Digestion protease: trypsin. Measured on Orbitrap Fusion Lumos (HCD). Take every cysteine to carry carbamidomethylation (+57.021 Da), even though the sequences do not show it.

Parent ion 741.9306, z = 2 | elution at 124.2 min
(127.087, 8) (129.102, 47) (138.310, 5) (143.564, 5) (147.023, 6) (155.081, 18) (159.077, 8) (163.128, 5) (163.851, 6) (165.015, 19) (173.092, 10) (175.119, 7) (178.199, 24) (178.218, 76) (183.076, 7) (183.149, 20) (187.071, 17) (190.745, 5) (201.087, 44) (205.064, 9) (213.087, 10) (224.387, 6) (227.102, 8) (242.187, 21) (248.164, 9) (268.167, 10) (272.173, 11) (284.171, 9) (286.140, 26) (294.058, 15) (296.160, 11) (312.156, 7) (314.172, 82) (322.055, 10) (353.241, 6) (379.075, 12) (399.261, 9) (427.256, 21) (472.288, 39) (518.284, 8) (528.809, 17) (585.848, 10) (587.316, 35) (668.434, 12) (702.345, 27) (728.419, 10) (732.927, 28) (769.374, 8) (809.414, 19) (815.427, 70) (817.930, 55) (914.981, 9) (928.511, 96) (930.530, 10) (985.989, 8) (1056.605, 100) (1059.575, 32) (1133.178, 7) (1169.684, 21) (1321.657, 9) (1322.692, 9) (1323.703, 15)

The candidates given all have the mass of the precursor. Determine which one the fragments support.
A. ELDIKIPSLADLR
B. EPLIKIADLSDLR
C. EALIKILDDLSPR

The answer is EALIKILDDLSPR, option C. b and y ions with a match: 1 for A, 2 for B and 14 for C.

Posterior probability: 0.99
Peak identities:
173.09: a2
175.12: y1
183.08: b2-H2O
201.09: b2
242.19: internal IK
272.17: y2
296.16: b3-H2O
314.17: b3
399.26: a4
427.26: b4
472.29: y4
528.81: y9²⁺
587.32: y5
668.43: b6
702.35: y6
732.93: parent-H2O²⁺
815.43: y7
928.51: y8
1056.61: y9
1169.68: y10
Likely also present: GEVLPLPEANFPSFPLPHHK/3 at m/z 742.73, with b2 187.07, y2 284.17, b3 286.14, y4 518.28, y6 728.42, y9 1059.58